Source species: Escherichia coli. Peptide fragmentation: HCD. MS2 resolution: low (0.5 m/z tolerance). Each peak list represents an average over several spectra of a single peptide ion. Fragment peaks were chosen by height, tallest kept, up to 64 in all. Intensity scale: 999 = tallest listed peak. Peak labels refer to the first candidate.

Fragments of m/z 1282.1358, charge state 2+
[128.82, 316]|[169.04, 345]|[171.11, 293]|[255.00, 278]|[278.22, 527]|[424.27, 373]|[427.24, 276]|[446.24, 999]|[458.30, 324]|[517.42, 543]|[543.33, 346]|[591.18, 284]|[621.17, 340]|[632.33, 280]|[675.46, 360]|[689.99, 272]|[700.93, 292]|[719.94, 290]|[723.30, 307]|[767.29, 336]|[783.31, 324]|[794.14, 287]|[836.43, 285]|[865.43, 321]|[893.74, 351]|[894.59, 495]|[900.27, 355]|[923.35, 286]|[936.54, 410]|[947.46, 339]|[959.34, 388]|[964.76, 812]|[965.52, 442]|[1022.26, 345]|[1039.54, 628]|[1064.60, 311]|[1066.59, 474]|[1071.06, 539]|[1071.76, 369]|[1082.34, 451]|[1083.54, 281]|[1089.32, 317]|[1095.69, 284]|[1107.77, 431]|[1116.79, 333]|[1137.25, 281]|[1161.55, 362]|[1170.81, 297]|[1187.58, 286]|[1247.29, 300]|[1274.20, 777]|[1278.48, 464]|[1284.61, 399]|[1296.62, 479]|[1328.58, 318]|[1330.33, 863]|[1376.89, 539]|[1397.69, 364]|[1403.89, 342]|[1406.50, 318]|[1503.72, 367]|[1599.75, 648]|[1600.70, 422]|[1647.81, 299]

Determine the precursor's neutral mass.
Multiplying (m/z − 1.00728) by 2 gives a neutral mass of 2562.257 Da.

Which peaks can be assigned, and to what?
| m/z | ion |
|---|---|
| 278.22 | y2 +MK |
| 446.24 | y4 +PA |
| 517.42 | y5 +A |
| 632.33 | y6 +D |
| 1187.58 | y12 |
| 1599.75 | y16 |
| 1082.34 | y21(2+) |
| 171.11 | b2 +AV |
| 893.74 | b8 |
| 964.76 | b9 +A |
| 1376.89 | b13 |
| 1647.81 | b16 +VGD |
| 1170.81 | y12-NH3 |
| 947.46 | b9-NH3 |
| 1600.70 | y16+i |

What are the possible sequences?
- AVTELNQHAPLAMVGDGINDAPAMK (confidence 0.99)

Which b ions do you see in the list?
b2, b8, b9, b13 and b16.

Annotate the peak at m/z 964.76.
The ion b9 gives the peak at m/z 964.76; it corresponds to the first 9 residues (AVTELNQHA), charge 1+.